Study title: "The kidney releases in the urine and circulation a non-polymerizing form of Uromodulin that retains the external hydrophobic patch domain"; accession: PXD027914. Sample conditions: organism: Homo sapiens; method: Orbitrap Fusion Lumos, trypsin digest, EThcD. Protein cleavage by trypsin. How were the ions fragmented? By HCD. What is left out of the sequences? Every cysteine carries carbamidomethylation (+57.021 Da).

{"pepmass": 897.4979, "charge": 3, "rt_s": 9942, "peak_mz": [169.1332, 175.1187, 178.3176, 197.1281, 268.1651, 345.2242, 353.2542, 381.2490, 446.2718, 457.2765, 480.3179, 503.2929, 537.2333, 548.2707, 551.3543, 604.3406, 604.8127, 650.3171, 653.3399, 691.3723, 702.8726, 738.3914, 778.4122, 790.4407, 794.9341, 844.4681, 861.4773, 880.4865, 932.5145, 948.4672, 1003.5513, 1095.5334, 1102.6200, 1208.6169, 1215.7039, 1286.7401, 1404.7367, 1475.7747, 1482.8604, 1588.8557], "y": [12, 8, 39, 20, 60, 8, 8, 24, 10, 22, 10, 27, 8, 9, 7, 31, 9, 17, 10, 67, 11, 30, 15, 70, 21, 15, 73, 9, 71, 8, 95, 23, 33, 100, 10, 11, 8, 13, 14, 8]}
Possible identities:
* TESLKPYEFIPVALVAAAVSTGTGIR	99%
Mods: none; Formula: C123H200N30O37; Measured neutral mass: 2689.472 Da
Ion assignments: 175.1187 (y(1)), 345.2242 (y(3)), 446.2718 (y(4)), 503.2929 (y(5)), 604.3406 (y(6)), 691.3723 (y(7)), 790.4407 (y(8)), 861.4773 (y(9)), 932.5145 (y(10)), 1003.5513 (y(11)), 1102.6200 (y(12)), 1215.7039 (y(13)), 1286.7401 (y(14)), 1482.8604 (y(16)), 948.4672 (b(8)), 1095.5334 (b(9)), 548.2707 (b(9)(2+)), 1208.6169 (b(10)), 604.8127 (b(10)(2+)), 653.3399 (b(11)(2+)), 1404.7367 (b(12)), 702.8726 (b(12)(2+)), 1475.7747 (b(13)), 738.3914 (b(13)(2+)), 1588.8557 (b(14)), 794.9341 (b(14)(2+)), 844.4681 (b(15)(2+)), 169.1332 (PV-28 internal), 197.1281 (PV internal), 268.1651 (PVA internal), 381.2490 (IPVA internal), 457.2765 (FIPV internal), 480.3179 (PVALV internal), 537.2333 (PYEF internal), 551.3543 (PVALVA internal), 650.3171 (PYEFI internal)